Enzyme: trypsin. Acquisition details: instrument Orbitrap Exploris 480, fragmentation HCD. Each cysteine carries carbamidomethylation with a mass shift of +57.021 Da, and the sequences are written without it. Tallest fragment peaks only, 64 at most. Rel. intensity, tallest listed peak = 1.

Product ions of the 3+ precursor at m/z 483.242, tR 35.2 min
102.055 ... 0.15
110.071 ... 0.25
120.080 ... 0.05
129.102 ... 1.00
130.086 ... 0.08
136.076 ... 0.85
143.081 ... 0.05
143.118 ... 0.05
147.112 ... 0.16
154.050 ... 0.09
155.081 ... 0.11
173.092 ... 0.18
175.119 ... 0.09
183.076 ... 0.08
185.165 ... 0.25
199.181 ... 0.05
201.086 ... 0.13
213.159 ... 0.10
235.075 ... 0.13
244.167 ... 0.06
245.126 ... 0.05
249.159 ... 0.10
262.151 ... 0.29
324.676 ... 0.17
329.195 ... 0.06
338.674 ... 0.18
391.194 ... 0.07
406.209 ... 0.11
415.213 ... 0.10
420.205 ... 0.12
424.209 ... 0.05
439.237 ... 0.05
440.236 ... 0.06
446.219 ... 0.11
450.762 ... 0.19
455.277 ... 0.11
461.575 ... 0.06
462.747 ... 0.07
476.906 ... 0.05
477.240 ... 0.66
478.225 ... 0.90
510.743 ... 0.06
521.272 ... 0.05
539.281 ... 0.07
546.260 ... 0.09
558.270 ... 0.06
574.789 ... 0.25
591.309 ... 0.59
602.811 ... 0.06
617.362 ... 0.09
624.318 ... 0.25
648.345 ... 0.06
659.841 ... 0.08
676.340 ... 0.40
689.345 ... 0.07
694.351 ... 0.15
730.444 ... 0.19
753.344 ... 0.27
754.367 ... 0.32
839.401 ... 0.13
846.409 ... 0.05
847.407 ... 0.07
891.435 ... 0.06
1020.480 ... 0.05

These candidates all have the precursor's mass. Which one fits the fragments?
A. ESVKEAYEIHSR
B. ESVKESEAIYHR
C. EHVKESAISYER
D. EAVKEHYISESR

Chosen: D (EAVKEHYISESR). b and y ions that find a matching peak: 3 for A, 2 for B, 4 for C and 15 for D.

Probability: 99%
Ions assigned: a(1) (102.06) | imm(H) (110.07) | imm(Y) (136.08) | a(2) (173.09) | y(1) (175.12) | b(2)-H2O (183.08) | b(2) (201.09) | y(2)-NH3 (245.13) | y(2) (262.15) | b(6)-H2O 2+ (338.67) | y(3) (391.19) | b(7)-H2O 2+ (420.21) | y(7) 2+ (446.22) | prec-H2O 3+ (477.24) | y(4) (478.23) | y(8) 2+ (510.74) | b(5)-H2O (539.28) | internal KEHY (558.27) | y(9) 2+ (574.79) | y(5) (591.31) | y(10) 2+ (624.32) | y(11) 2+ (659.84) | b(6)-H2O (676.34) | b(6) (694.35) | y(6) (754.37) | b(7)-H2O (839.40) | y(7) (891.44) | y(8) (1020.48)